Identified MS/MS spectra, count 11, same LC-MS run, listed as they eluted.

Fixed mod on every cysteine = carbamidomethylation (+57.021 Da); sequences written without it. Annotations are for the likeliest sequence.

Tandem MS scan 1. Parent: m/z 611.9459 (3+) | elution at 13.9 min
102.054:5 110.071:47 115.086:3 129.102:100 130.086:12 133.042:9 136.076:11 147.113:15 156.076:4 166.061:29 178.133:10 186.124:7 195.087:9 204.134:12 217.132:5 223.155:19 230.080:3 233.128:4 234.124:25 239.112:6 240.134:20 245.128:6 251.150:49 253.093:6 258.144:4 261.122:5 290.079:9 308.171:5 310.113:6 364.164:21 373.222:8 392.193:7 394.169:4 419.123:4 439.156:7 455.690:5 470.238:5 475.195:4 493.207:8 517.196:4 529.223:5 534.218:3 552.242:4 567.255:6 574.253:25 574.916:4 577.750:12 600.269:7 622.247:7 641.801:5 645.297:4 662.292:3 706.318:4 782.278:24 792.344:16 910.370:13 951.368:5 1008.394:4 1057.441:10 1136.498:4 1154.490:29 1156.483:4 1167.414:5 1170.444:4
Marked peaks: 147.11 y1 +K, 204.13 y2 +G, 364.16 y3 +C, 493.21 y4 +E, 622.25 y5 +E, 782.28 y6 +C, 910.37 y7 +K, 455.69 y7++, 1057.44 y8 +F, 529.22 y8++, 1154.49 y9 +P, 577.75 y9++, 641.80 y10++ +K, 706.32 y11++ +E, 792.34 y13++ +GD, 574.25 y14+++ +H, 251.15 b2 +LH, 308.17 b3 +G, 552.24 b5 +DE, 129.10 y1-H2O, 130.09 y1-NH3, 186.12 y2-H2O, 475.20 y4-H2O, 223.16 a2, 195.09 int(HG), 217.13 int(PF-CO), 240.13 int(EK-H2O), 245.13 int(PF), 258.14 int(EK), 290.08 int(CE), 310.11 int(HGD), 373.22 int(KPF), 419.12 int(CEE), 439.16 int(HGDE), 662.29 int(PFKCE), 102.05 E immonium, 110.07 H immonium, 133.04 C(cam) immonium
Top hit: LHGDEKPFKCEECGK
Confidence: confident, 99%
Backbone bonds with an ion: 14 of 14 | Residues the ladder does not order: none

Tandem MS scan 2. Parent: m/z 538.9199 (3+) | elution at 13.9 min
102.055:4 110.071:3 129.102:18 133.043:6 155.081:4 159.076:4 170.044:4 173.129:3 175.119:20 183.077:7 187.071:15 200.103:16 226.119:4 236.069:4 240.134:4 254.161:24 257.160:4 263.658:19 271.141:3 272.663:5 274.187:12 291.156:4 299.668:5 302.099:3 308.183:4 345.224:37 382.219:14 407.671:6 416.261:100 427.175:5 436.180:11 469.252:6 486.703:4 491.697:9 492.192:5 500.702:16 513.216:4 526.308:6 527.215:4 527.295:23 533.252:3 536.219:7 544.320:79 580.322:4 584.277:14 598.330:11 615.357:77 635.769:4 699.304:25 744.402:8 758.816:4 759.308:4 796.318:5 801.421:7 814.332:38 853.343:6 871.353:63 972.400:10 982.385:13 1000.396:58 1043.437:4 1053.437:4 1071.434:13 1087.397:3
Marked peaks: 175.12 y1 +R, 274.19 y2 +V, 345.22 y3 +A, 416.26 y4 +A, 544.32 y5 +Q, 272.66 y5++, 615.36 y6 +A, 308.18 y6++, 744.40 y7 +E, 801.42 y8 +G, 254.16 b2 +RP, 382.22 b3 +Q, 469.25 b4 +S, 584.28 b5 +D, 699.30 b6 +D, 814.33 b7 +D, 407.67 b7++, 871.35 b8 +G, 436.18 b8++, 1000.40 b9 +E, 500.70 b9++, 1071.43 b10 +A, 536.22 b10++, 635.77 b12++ +QA, 257.16 y2-NH3, 527.30 y5-NH3, 598.33 y6-NH3, 299.67 y6-NH3++, 796.32 b7-H2O, 853.34 b8-H2O, 427.18 b8-H2O++, 982.39 b9-H2O, 491.70 b9-H2O++, 492.19 b9-NH3++, 527.22 b10-H2O++, 972.40 a9, 1043.44 a10, 159.08 int(GE-CO), 187.07 int(GE), 200.10 int(AQ), 226.12 int(PQ), 271.14 int(AQA), 302.10 int(DGE), 102.06 E immonium
Top hit: RPQSDDDGEAQAAVR
Confidence: confident, 99%
Backbone bonds with an ion: 13 of 14 | Residues the ladder does not order: R1-P2

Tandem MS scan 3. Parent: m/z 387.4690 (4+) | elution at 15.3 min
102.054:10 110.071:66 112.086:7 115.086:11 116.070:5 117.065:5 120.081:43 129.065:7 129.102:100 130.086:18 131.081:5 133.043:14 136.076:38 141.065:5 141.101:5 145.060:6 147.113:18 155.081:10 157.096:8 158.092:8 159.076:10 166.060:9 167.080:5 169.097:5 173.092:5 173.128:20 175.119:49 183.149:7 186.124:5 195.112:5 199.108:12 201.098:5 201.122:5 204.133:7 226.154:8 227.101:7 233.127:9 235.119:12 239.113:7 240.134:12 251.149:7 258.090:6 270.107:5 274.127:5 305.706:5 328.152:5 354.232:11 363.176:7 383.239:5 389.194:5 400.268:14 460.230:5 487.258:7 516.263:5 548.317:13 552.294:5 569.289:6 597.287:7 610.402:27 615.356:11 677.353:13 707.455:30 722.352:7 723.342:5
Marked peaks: 175.12 y1 +R, 400.27 y3 +PK, 610.40 y5 +PL, 305.71 y5++, 707.46 y6 +P, 354.23 y6++, 157.10 b2 +VG, 158.09 y1-NH3, 383.24 y3-NH3, 460.23 b10-H2O++, 129.10 a2, 117.07 int(GS-CO), 145.06 int(GS), 155.08 int(PG), 195.11 int(PP), 226.15 int(PK), 235.12 int(PH), 363.18 int(GPHA), 389.19 int(PGPH), 597.29 int(PGPHAH), 110.07 H immonium, 112.09 R-NH3 immonium
Top hit: VGSPGPHAHPPLPKR
Confidence: fairly confident, 90%
Backbone bonds with an ion: 5 of 14 | Residues the ladder does not order: V1-G2, S3-H9, P11-L12, P13-K14

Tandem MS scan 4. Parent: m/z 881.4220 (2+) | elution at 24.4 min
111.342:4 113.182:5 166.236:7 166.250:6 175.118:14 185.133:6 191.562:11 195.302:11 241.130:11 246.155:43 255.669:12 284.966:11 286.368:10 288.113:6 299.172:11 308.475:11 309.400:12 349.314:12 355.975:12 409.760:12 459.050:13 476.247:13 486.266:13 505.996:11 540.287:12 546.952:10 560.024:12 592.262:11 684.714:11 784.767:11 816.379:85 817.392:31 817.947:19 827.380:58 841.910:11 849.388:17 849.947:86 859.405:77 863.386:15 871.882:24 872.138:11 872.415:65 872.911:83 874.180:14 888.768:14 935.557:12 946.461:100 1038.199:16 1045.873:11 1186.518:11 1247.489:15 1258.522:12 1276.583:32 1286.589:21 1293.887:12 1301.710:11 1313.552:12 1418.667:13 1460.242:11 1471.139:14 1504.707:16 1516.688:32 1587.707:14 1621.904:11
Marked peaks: 175.12 y1 +R, 246.16 y2 +A, 476.25 y4 +TE, 946.46 y8, 1276.58 y11 +NSE, 1504.71 y13 +VE, 486.27 b4, 816.38 b7 +NSE, 1286.59 b11, 1516.69 b13 +TE, 1587.71 b14 +A, 241.13 b2-NH3, 872.42 precursor-H2O++, 872.91 precursor-NH3++
Top hit: TRVENSEPPFETEAR
Confidence: fairly confident, 90%
Backbone bonds with an ion: 6 of 14 | Residues the ladder does not order: T1-R2, V3-E4, N5-E7, P8-E11, T12-E13

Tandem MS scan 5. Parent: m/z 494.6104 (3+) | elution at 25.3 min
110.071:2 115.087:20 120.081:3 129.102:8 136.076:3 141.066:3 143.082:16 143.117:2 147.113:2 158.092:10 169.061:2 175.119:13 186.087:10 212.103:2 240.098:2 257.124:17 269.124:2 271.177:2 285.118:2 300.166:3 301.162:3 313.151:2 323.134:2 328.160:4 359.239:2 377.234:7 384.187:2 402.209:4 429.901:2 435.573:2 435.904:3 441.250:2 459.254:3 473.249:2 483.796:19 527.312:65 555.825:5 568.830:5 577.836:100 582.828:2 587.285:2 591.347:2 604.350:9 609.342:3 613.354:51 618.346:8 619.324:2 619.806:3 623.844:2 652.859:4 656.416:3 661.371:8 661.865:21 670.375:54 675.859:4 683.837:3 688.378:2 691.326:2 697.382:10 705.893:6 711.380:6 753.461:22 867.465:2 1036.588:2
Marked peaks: 175.12 y1 +R, 359.24 y3 +AL, 753.46 y7, 377.23 y7++, 483.80 y9++ +GR, 527.31 y10++ +S, 577.84 y11++ +T, 613.35 y12++ +A, 670.38 y13++ +N, 705.89 y14++ +A, 143.08 b2 +AA, 257.12 b3 +N, 328.16 b4 +A, 158.09 y1-NH3, 271.18 y2-NH3, 1036.59 y10-NH3, 568.83 y11-H2O++, 604.35 y12-H2O++, 661.37 y13-H2O++, 661.87 y13-NH3++, 697.38 y14-NH3++, 240.10 b3-NH3, 115.09 a2, 300.17 a4, 186.09 int(AN), 301.16 int(SGR), 402.21 int(TSGR)
Top hit: AANATSGRPPSIALR
Confidence: confident, 99%
Backbone bonds with an ion: 9 of 14 | Residues the ladder does not order: G7-R8, P9-I12, A13-L14

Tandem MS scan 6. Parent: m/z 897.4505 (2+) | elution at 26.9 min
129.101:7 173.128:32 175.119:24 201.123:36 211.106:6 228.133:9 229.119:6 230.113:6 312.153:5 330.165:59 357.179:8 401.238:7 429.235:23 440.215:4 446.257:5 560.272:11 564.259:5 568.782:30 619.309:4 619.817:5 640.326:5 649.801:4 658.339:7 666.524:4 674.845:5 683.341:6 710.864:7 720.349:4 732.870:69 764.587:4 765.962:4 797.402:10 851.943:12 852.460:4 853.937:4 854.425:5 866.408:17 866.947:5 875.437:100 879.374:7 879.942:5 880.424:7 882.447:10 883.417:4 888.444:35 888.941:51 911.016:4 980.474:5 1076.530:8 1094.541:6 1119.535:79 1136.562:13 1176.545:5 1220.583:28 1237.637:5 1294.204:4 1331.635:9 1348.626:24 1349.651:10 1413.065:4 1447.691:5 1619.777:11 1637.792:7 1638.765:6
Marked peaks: 175.12 y1 +R, 564.26 y4 +CQT, 720.35 y5 +R, 883.42 y6 +Y, 1136.56 y9 +PGV, 568.78 y9++, 619.31 y10++ +T, 683.34 y11++ +Q, 732.87 y12++ +V, 797.40 y13++ +E, 853.94 y14++ +I, 201.12 b2 +SI, 330.17 b3 +E, 429.24 b4 +V, 658.34 b6 +QT, 1619.78 b14, 1119.54 y9-NH3, 560.27 y9-NH3++, 1220.58 y10-NH3, 1348.63 y11-NH3, 1447.69 y12-NH3, 312.15 b3-H2O, 640.33 b6-H2O, 173.13 a2, 401.24 a4, 888.44 precursor-H2O++, 888.94 precursor-NH3++, 211.11 int(EV-H2O), 228.13 int(VQ), 229.12 int(EV), 230.11 int(QT), 357.18 int(EVQ)
Top hit: SIEVQTPGVYRCQTR
Confidence: confident, 99%
Backbone bonds with an ion: 10 of 14 | Residues the ladder does not order: P7-V9, C12-T14

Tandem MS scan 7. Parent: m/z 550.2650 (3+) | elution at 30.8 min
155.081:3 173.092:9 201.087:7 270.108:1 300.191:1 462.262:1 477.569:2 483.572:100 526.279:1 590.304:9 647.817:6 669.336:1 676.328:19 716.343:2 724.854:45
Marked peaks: 526.28 y8++, 590.30 y10++ +GA, 647.82 y11++ +D, 676.33 y12++ +G, 724.85 y13++ +P, 483.57 y13+++, 201.09 b2 +AE, 716.34 y13-NH3++, 173.09 a2, 155.08 int(PG), 270.11 int(PGD)
Top hit: AEPGDGAQTWARFSR
Confidence: fairly confident, 90%
Backbone bonds with an ion: 5 of 14 | Residues the ladder does not order: A1-E2, G6-A7, Q8-R15

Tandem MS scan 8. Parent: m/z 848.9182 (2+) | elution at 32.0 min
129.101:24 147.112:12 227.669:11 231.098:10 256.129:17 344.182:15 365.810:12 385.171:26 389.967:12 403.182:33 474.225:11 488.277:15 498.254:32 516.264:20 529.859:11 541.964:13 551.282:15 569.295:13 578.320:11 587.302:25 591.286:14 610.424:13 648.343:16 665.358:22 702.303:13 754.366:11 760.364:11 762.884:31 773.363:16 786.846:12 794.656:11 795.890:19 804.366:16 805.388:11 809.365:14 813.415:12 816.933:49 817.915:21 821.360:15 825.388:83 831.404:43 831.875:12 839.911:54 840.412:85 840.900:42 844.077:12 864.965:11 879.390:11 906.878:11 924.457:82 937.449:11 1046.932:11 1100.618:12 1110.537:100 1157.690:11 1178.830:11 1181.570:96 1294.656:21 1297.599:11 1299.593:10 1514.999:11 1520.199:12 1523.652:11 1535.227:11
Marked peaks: 147.11 y1 +K, 578.32 y5, 665.36 y6 +S, 825.39 y7 +C, 924.46 y8 +V, 1110.54 y9 +W, 1181.57 y10 +A, 591.29 y10++, 1294.66 y11 +L, 762.88 y13++ +TE, 403.18 b4, 516.26 b5 +L, 587.30 b6 +A, 129.10 y1-H2O, 754.37 y13-NH3++, 256.13 b3-H2O, 385.17 b4-H2O, 498.25 b5-H2O, 569.30 b6-H2O, 839.91 precursor-H2O++, 840.41 precursor-NH3++, 231.10 int(TE), 344.18 int(TEL)
Top hit: ATTELAWVCSSTSRK
Confidence: confident, 99%
Backbone bonds with an ion: 9 of 14 | Residues the ladder does not order: A1-T2, T3-E4, S11-R14

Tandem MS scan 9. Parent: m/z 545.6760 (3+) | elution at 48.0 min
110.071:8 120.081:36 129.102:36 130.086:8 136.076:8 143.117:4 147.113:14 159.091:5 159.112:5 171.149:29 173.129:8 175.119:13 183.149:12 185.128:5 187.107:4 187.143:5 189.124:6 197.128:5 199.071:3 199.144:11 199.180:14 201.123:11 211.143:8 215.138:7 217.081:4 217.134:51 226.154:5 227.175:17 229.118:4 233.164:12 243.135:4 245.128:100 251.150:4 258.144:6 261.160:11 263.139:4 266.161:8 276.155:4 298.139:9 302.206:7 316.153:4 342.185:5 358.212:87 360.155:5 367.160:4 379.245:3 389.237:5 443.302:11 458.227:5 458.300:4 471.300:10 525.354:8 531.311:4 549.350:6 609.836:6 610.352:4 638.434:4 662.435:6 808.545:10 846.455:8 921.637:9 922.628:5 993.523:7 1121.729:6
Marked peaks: 147.11 y1 +K, 525.35 y4 +HKL, 638.43 y5 +I, 808.55 y7 +GL, 921.64 y8 +L, 1121.73 y10 +SL, 199.14 b2 +VV, 129.10 y1-H2O, 130.09 y1-NH3, 171.15 a2, 110.07 H immonium
Top hit: VVESVSLLGLIHKLK
Confidence: fairly confident, 90%
Backbone bonds with an ion: 7 of 14 | Residues the ladder does not order: E3-V5, S6-L7, G9-L10, H12-L14

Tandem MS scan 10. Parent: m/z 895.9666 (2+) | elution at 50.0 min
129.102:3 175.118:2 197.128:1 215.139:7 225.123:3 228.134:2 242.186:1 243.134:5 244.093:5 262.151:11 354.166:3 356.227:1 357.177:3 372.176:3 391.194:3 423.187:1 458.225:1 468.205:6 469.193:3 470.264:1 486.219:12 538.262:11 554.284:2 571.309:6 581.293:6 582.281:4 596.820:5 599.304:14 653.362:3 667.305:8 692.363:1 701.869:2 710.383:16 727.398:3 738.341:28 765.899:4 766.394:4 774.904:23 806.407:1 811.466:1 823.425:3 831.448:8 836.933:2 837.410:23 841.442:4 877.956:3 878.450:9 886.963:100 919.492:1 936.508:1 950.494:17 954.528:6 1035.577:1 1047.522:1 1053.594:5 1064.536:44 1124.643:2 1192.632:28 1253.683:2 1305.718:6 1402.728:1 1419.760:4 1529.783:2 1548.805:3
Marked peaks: 175.12 y1 +R, 262.15 y2 +S, 391.19 y3 +E, 538.26 y4 +F, 667.31 y5 +E, 738.34 y6 +A, 837.41 y7 +V, 950.49 y8 +L, 1064.54 y9 +N, 1192.63 y10 +K, 596.82 y10++, 1305.72 y11 +L, 653.36 y11++, 1419.76 y12 +N, 710.38 y12++, 1548.81 y13 +E, 774.90 y13++, 831.45 y14++ +I, 243.13 b2 +EI, 372.18 b3 +E, 486.22 b4 +N, 599.30 b5 +L, 727.40 b6 +K, 841.44 b7 +N, 954.53 b8 +L, 1053.59 b9 +V, 1253.68 b11 +AE, 1529.78 b13 +FE, 1402.73 y12-NH3, 701.87 y12-NH3++, 765.90 y13-H2O++, 766.39 y13-NH3++, 225.12 b2-H2O, 354.17 b3-H2O, 468.21 b4-H2O, 469.19 b4-NH3, 581.29 b5-H2O, 582.28 b5-NH3, 823.43 b7-H2O, 936.51 b8-H2O, 1035.58 b9-H2O, 692.36 b12-NH3++, 215.14 a2, 458.23 a4, 571.31 a5, 886.96 precursor-H2O++, 228.13 int(NL), 242.19 int(LK), 244.09 int(EN), 356.23 int(NLK), 357.18 int(IEN), 470.26 int(IENL)
Top hit: EIENLKNLVAEFESR
Confidence: confident, 99%
Backbone bonds with an ion: 14 of 14 | Residues the ladder does not order: none

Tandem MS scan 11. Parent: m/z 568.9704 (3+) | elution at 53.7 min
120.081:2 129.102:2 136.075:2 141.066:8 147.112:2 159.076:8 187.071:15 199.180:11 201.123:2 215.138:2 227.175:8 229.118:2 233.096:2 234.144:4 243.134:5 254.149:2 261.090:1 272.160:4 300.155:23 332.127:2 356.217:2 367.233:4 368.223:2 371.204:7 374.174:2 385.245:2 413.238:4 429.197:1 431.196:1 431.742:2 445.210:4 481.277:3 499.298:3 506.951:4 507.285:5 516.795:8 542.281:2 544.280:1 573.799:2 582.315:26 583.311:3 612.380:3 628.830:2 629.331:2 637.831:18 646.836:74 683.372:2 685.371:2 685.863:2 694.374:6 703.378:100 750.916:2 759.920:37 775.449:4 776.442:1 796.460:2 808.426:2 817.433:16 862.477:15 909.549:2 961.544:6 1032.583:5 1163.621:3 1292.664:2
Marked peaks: 147.11 y1 +K, 234.14 y2 +S, 371.20 y3 +H, 499.30 y4 +K, 612.38 y5 +L, 775.45 y6 +Y, 862.48 y7 +S, 431.74 y7++, 961.54 y8 +V, 481.28 y8++, 1032.58 y9 +A, 516.80 y9++, 1163.62 y10 +M, 582.32 y10++, 1292.66 y11 +E, 646.84 y11++, 703.38 y12++ +L, 759.92 y13++ +I, 506.95 y13+++, 817.43 y14++ +D, 187.07 b2 +AD, 300.16 b3 +I, 413.24 b4 +L, 542.28 b5 +E, 129.10 y1-H2O, 573.80 y10-NH3++, 637.83 y11-H2O++, 694.37 y12-H2O++, 750.92 y13-H2O++, 808.43 y14-H2O++, 159.08 a2, 272.16 a3, 385.25 a4, 199.18 int(IL-CO), 201.12 int(DI-CO), 215.14 int(LE-CO), 227.18 int(IL), 229.12 int(DI), 233.10 int(EM-CO), 243.13 int(LE), 261.09 int(EM), 332.13 int(EMA), 356.22 int(ILE), 374.17 int(LEM), 431.20 int(EMAV), 445.21 int(LEMA), 136.08 Y immonium, 507.29 y13+++ iso1
Top hit: ADILEMAVSYLKHSK
Confidence: confident, 99%
Backbone bonds with an ion: 14 of 14 | Residues the ladder does not order: none

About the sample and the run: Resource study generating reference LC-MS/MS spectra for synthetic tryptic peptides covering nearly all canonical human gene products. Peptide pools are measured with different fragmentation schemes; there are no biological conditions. Sample details: run type: standard. Dissociation method: HCD. Sample: chemically synthesised peptides.